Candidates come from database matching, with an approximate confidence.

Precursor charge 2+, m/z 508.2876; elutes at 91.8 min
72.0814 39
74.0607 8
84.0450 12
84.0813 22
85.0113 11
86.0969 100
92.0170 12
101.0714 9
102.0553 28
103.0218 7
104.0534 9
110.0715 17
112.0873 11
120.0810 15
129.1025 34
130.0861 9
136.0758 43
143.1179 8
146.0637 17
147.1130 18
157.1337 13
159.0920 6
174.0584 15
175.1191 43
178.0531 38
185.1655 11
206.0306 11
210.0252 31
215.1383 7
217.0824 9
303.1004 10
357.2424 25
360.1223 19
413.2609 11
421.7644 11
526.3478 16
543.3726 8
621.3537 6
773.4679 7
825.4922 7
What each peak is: y1 at 175.1191, y4 at 543.3726, y6 2+ at 357.2424, y7 2+ at 421.7644, b1 at 174.0584, b2 at 303.1004, b3 at 360.1223, y3-NH3 at 413.2609, y4-NH3 at 526.3478, y7-NH3 at 825.4922, a1 at 146.0637, immonium V at 72.0814, immonium E-H2O at 84.0450, immonium L/I at 86.0969, immonium E at 102.0553, immonium M at 104.0534, immonium R-NH3 at 112.0873
Peptide call: [+42.0106]-MEGIIVRR
ID confidence: firm, 99%
Runners-up: none
Error: -3.7 ppm; Matched intensity: 52%; Bond coverage: 5 of 7; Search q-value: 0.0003; From protein: OVARIAN TUMOR DOMAIN-containing deubiquitinating enzyme 2 (OTU2, Q9LPT6); Location: 1-8; Species: Arabidopsis thaliana; Neutral mass: 1014.561 Da

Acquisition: Source species: Arabidopsis thaliana. Conditions of this sample: material: seedlings, GFP immunoprecipitate. Proteins were proteolysed with trypsin. Instrument: Q Exactive Plus.